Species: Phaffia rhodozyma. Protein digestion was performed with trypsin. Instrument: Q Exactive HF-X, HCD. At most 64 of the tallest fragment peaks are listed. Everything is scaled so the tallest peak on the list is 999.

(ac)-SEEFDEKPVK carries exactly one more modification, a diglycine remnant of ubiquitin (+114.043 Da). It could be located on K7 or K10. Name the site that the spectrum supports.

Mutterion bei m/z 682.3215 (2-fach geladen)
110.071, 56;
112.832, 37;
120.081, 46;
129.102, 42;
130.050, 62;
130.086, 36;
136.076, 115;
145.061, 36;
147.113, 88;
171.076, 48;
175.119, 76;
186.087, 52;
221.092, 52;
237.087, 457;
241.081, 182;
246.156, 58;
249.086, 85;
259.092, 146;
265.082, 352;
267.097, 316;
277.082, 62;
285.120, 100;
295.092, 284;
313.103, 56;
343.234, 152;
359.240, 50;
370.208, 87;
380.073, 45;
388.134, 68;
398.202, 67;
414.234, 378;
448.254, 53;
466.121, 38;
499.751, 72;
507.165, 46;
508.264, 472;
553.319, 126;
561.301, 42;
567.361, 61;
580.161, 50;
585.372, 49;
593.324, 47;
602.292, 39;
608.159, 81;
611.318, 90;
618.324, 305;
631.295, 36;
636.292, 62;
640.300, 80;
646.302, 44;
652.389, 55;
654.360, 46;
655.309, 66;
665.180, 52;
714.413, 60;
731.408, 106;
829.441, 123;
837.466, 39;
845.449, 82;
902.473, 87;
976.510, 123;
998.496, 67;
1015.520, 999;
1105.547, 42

site: K7 | peptide: (ac)-SEEFDEK(gg)PVK. Putting the modification on K7 matches y1 at 147.113 and y3 at 343.234; putting it on K10 does not.

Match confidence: 99%
Annotated peaks: 147.113 y1 | 343.234 y3 | 585.372 y4 | 714.413 y5 | 829.441 y6 | 976.510 y7 | 1105.547 y8 | 130.050 b1 | 259.092 b2 | 388.134 b3 | 129.102 y1-H2O | 130.086 y1-NH3 | 567.361 y4-H2O | 241.081 b2-H2O | 120.081 immonium F